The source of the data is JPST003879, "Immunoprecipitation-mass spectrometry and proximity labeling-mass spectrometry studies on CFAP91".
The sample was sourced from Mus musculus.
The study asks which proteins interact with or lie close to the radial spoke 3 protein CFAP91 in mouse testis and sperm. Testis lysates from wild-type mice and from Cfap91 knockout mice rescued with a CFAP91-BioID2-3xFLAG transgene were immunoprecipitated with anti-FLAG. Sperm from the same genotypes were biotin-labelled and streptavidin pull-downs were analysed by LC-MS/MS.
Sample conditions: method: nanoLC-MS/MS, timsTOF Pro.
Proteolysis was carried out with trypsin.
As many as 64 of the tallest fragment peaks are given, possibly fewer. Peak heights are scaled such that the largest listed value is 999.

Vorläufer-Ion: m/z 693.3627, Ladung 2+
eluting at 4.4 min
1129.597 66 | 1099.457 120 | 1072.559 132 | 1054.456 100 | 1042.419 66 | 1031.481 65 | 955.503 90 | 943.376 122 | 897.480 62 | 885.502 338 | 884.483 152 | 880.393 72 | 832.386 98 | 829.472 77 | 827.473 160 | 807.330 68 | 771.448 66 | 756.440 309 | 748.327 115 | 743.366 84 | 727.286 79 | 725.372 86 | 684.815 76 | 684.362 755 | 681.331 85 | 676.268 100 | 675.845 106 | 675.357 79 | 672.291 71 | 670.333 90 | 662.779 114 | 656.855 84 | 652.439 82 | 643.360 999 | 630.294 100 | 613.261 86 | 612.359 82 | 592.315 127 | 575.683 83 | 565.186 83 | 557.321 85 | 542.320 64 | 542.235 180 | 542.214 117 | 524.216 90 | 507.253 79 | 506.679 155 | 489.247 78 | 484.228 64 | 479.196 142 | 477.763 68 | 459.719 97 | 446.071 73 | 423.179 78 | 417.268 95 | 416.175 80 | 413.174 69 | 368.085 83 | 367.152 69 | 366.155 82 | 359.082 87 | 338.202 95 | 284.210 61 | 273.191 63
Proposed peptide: [Carbamidomethyl]-QQSTGAIPATQAR
Estimated confidence: unlikely, 30%
Neutral mass: 1384.711 Da
Fragment assignments:
1129.597 66 = none | 1099.457 120 = none | 1072.559 132 = y(11) | 1054.456 100 = none | 1042.419 66 = none | 1031.481 65 = none | 955.503 90 = none | 943.376 122 = none | 897.480 62 = none | 885.502 338 = none | 884.483 152 = y(9) | 880.393 72 = none | 832.386 98 = none | 829.472 77 = none | 827.473 160 = y(8) | 807.330 68 = none | 771.448 66 = none | 756.440 309 = y(7) | 748.327 115 = none | 743.366 84 = b(7) | 727.286 79 = none | 725.372 86 = b(7)-H2O | 684.815 76 = none | 684.362 755 = p-H2O++ | 681.331 85 = none | 676.268 100 = none | 675.845 106 = none | 675.357 79 = none | 672.291 71 = none | 670.333 90 = none | 662.779 114 = none | 656.855 84 = none | 652.439 82 = none | 643.360 999 = y(6) | 630.294 100 = b(6) | 613.261 86 = b(6)-NH3 | 612.359 82 = none | 592.315 127 = y(12)-NH3++ | 575.683 83 = none | 565.186 83 = none | 557.321 85 = none | 542.320 64 = none | 542.235 180 = none | 542.214 117 = b(5)-NH3 | 524.216 90 = none | 507.253 79 = none | 506.679 155 = none | 489.247 78 = none | 484.228 64 = none | 479.196 142 = none | 477.763 68 = none | 459.719 97 = none | 446.071 73 = none | 423.179 78 = none | 417.268 95 = none | 416.175 80 = none | 413.174 69 = none | 368.085 83 = none | 367.152 69 = none | 366.155 82 = none | 359.082 87 = none | 338.202 95 = none | 284.210 61 = none | 273.191 63 = none